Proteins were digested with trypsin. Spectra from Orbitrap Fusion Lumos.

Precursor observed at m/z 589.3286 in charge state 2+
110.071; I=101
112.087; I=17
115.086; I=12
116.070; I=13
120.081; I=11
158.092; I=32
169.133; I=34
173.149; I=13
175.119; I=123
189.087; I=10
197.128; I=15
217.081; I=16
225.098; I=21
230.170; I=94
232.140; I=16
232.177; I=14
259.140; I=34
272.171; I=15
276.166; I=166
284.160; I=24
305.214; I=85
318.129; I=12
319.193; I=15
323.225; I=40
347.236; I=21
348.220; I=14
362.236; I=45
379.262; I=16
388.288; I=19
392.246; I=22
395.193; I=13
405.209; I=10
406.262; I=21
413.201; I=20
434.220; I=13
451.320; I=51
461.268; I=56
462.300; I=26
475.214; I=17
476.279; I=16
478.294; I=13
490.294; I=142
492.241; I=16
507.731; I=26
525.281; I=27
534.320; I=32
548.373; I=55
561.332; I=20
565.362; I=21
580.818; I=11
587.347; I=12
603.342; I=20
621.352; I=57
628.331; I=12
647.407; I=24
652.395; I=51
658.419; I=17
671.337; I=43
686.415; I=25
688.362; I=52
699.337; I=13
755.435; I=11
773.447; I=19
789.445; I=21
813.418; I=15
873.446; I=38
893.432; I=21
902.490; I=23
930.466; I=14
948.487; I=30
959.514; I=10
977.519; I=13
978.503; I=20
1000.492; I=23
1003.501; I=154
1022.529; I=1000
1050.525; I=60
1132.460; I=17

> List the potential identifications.
(tmtpro)-GQPVSETR 99%

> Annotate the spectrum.
112.087 → immonium R-NH3
158.092 → y1-NH3
175.119 → y1
259.140 → y2-NH3
276.166 → y2
284.160 → PVS internal
305.214 → cleaved tag
318.129 → SET internal
362.236 → b1
405.209 → y3
413.201 → PVSE internal
462.300 → a2
475.214 → y4-NH3
490.294 → b2
492.241 → y4
580.818 → p-NH3^2
587.347 → b3
658.419 → a4
671.337 → y6-NH3
686.415 → b4
688.362 → y6
755.435 → b5-H2O
773.447 → b5
902.490 → b6

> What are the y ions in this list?
y1, y2, y3, y4 and y6.

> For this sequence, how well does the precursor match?
The m/z calculates to 589.3284, so the error is +0.3 ppm.